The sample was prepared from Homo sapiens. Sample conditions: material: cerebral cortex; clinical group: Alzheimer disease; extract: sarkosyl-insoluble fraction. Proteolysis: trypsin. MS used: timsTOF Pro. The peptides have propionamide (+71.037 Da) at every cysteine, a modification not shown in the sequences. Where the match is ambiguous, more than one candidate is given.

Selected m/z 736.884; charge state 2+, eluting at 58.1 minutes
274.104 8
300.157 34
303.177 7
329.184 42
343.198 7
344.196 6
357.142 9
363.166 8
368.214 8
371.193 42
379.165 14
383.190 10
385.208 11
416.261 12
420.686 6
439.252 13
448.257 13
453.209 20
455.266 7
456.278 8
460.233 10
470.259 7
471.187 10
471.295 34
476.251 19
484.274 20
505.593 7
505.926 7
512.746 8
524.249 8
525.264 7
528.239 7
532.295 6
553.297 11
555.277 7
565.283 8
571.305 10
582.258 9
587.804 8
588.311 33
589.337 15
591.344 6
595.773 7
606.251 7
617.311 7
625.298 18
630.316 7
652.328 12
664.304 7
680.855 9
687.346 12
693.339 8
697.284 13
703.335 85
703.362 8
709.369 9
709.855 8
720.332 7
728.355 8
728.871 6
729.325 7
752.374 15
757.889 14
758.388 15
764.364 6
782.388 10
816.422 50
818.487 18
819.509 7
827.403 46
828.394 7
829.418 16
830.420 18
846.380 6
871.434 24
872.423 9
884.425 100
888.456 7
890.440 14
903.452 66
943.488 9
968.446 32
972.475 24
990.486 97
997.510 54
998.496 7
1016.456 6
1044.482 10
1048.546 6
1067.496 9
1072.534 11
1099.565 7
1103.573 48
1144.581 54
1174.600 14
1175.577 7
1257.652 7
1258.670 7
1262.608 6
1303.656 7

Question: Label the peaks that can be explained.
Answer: 303.177 y2 +QR, 827.403 y6, 884.425 y7 +G, 997.510 y8 +I, 1144.581 y9 +F, 1257.652 y10 +I, 329.184 b3 +SQI, 476.251 b4 +F, 589.337 b5 +I, 990.486 b9-NH3, 448.257 a4

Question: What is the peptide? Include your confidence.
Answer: {"SQIFIGPTYYQR": "99%"}

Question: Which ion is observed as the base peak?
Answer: m/z 884.425 = y7; the last 7 residues (GPTYYQR), charge 1+.

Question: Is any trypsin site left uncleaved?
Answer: Count: 0.

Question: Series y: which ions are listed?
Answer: y2, y6, y7, y8, y9 and y10.

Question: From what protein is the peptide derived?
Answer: DNA-directed RNA polymerase II subunit RPB2 (POLR2B, P30876), residues 1039 to 1050.